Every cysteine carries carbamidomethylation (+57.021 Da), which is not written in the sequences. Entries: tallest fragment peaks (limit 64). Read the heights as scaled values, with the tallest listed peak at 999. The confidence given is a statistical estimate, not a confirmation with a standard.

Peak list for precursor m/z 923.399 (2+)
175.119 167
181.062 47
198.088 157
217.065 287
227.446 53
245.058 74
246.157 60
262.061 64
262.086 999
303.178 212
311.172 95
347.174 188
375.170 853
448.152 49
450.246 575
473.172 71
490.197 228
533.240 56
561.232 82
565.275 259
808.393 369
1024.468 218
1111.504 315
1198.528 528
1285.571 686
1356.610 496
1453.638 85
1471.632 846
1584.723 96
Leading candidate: M[Oxidation]NIDASSSTDSGVDFGAR (almost certain, 99%)
Molecular formula: C73H116N22O32S; Calculated mass: 1844.7847 Da; Explained intensity: 94%; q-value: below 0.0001; Observed mass: 1844.783 Da
Fragment ions: b2 262.086, b3 375.170, y15 1471.632, y13 1285.571, y4 450.246, y12 1198.528, y14 1356.610, y8 808.393, y11 1111.504, y5 565.275, b4 490.197, y10 1024.468, y3 303.178, a3 347.174, y1 175.119, b2-CH4SO 198.088, y16 1584.723, b3-CH4SO 311.172, y15-H2O 1453.638, b5 561.232, b2-NH3 245.058, b4-NH3 473.172, y2 246.157, a5 533.240

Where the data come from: Organism of origin: Paracoccus denitrificans PD1222. Recorded for this sample: strain: PD1222; material: cells; time: mid-exponential phase; extract: SDS lysate, tryptic peptides (SP3). Digestion: trypsin. MS/MS acquired on Q Exactive.